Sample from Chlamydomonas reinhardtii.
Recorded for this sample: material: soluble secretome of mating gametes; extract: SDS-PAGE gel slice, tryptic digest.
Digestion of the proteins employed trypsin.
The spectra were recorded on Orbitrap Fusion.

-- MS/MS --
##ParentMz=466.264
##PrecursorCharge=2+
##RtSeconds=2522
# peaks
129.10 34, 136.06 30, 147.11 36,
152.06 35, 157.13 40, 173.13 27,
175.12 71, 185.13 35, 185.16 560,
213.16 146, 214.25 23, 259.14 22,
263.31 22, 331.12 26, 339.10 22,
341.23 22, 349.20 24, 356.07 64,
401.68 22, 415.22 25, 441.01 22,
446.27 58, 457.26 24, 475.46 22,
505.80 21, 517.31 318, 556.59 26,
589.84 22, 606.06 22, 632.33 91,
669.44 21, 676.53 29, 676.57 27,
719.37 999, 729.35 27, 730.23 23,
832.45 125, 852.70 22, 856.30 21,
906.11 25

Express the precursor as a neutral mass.
930.513 Da; that is (m/z − 1.00728) times 2.

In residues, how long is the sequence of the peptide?
It contains 9 residues.

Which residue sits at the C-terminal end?
Arginine (R)

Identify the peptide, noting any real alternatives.
VLSDAGITR [high, 99%]

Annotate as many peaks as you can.
mz,ion
175.12,y1
185.16,a2
213.16,b2
259.14,y2-NH3
331.12,int SDAG
415.22,b4
446.27,y4
457.26,precursor-H2O++
517.31,y5
632.33,y6
719.37,y7
832.45,y8

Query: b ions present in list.
b2 and b4.